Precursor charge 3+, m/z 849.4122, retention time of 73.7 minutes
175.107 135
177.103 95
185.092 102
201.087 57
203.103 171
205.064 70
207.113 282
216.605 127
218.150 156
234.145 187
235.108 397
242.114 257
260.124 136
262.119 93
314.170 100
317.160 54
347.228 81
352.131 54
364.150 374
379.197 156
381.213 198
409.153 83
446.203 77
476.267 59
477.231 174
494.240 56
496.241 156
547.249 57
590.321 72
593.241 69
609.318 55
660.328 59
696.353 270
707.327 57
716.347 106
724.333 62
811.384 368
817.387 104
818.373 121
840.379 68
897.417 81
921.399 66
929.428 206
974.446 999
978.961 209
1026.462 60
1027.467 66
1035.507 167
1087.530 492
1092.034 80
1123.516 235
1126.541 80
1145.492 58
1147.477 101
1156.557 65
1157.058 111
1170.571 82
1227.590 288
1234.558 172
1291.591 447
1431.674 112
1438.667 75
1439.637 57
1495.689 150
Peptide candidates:
1. YAELLVSQGVVNQPEYEEEISK and a sodium ion in place of a proton (+21.982 Da), position not fixed by the fragments, low, 40%
Peak assignments: b2 at 235.11, b3 at 364.15, a2 at 207.11, y17++ at 978.96, y16++ at 929.43, y2 at 234.15, b4 at 477.23, y18++ at 1035.51, y20++ isotope at 1157.06, y6-H2O at 716.35, int(AEL) at 314.17, y7 at 897.42, y3 at 347.23, y19++ at 1092.03, b5 at 590.32, y20++ at 1156.56, y4 at 476.27, y9 at 1145.49

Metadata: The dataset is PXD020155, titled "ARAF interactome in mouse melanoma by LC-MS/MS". Source organism: Mus musculus. Experimental condition: strain: NRAS-mutated mouse melanoma cells; material: cultured melanoma cells; medium: HAM F-12 with 10% fetal bovine serum; extract: anti-ARAF immunoprecipitation, on-bead tryptic digest. Digestion enzyme: trypsin. Mass spectrometer Q Exactive HF-X, fragmentation HCD.